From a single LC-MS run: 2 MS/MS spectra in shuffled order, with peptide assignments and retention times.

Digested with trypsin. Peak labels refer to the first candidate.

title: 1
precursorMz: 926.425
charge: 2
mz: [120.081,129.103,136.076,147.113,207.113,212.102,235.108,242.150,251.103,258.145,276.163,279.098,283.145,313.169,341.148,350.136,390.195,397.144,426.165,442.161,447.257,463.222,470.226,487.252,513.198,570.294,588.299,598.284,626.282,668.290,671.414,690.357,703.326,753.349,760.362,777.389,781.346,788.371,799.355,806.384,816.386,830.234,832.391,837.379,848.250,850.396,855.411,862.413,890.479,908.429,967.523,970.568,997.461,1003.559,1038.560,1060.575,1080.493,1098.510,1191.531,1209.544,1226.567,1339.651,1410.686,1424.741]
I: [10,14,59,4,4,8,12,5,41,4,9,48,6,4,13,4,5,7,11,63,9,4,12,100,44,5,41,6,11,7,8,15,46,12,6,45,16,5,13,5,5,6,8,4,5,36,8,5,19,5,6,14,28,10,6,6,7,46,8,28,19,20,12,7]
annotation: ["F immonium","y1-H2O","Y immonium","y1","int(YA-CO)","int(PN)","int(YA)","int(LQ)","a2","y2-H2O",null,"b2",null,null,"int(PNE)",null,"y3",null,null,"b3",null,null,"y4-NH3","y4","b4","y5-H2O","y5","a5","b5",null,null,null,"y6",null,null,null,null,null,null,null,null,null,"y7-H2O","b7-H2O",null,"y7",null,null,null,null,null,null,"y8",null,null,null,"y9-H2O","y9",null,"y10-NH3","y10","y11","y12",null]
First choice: DYYALQTFFN[+0.9840]TPNEK
Chance of being right: 99%
RT (min): 57.9

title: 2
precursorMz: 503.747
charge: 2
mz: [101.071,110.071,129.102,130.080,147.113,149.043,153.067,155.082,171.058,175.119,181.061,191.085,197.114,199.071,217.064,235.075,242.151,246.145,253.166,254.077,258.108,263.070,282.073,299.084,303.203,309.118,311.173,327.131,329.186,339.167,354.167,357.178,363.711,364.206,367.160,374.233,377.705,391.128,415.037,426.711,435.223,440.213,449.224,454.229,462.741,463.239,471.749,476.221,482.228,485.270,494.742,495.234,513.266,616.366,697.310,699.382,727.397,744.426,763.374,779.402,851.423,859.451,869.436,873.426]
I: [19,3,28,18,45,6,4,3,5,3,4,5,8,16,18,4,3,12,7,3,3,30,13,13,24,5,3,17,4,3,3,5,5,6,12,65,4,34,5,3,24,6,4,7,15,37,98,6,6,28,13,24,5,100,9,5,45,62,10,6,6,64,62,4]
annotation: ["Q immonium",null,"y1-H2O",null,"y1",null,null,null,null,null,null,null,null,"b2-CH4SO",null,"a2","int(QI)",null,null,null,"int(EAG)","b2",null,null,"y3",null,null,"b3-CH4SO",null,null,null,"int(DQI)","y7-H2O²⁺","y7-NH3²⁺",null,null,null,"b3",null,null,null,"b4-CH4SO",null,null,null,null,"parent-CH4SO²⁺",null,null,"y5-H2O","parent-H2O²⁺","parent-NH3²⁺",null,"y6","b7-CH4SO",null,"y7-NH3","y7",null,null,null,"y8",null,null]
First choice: M[+15.9949]DQIEAGVK
Chance of being right: 99%
RT (min): 6.3